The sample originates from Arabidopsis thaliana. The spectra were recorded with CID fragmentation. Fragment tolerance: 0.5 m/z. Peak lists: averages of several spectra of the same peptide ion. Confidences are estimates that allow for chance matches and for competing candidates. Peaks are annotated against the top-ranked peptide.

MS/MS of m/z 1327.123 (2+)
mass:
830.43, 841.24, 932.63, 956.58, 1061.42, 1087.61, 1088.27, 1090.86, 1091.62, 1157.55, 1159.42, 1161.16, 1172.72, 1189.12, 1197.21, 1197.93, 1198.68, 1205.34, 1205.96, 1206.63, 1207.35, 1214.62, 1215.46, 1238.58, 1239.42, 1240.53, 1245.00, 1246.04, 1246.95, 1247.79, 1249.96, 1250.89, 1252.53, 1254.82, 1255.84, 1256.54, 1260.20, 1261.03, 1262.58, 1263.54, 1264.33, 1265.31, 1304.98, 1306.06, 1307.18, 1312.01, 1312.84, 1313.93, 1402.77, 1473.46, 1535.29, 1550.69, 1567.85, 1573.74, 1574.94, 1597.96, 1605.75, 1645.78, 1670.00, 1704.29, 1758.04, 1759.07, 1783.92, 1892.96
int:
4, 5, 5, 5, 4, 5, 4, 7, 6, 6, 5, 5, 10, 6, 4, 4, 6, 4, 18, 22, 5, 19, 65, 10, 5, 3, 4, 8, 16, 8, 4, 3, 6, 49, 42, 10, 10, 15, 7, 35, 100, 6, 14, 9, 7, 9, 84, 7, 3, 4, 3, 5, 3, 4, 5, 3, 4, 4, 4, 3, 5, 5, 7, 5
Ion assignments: [(932.63, "y8"), (1574.94, "y14"), (1645.78, "y15 +A"), (1264.33, "b12"), (1265.31, "b12 iso1")]
Assignment: (+28.03)-AGDST(+79.97)PEELANATQVQ(+0.98)GDYLPIVR, speculative, 35%; else (+28.03)-AGDS(+79.97)TPEELANATQVQ(+0.98)GDYLPIVR, speculative, 15%; else (+28.03)-AGDS(+79.97)TPEELANATQ(+0.98)VQGDYLPIVR, speculative, 10%; else (+28.03)-AGDS(+79.97)TPEELAN(+0.98)ATQVQGDYLPIVR, speculative, 5%
The doubt is over which residue is modified.